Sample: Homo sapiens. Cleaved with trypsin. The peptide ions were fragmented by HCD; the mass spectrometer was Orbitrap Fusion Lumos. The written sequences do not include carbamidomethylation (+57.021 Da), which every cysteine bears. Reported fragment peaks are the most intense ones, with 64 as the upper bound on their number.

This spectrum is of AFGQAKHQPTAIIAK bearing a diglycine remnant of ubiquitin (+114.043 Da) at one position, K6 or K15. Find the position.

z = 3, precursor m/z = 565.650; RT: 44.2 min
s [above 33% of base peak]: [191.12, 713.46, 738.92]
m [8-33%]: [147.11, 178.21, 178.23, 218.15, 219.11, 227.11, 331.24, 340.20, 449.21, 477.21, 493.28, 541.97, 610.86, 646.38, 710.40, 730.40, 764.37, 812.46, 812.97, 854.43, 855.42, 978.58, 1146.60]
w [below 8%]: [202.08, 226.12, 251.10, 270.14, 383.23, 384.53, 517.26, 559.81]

Judged by y2+ at 218.15, y7+ at 713.46 and y9+ at 978.58, the fit is to K6 and not to K15. The site of modification is K6; the peptide is AFGQAK[GG]HQPTAIIAK.

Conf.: confident
Ion assignments:
147.11	y1+
191.12	a2+
218.15	y2+
219.11	b2+
270.14	internal-PTA
331.24	y3+
541.97	y14+++
610.86	y10++
646.38	y11++
710.40	y12++
713.46	y7+
730.40	b13-H2O++
738.92	y13++
812.46	y14++
854.43	b7+
978.58	y9+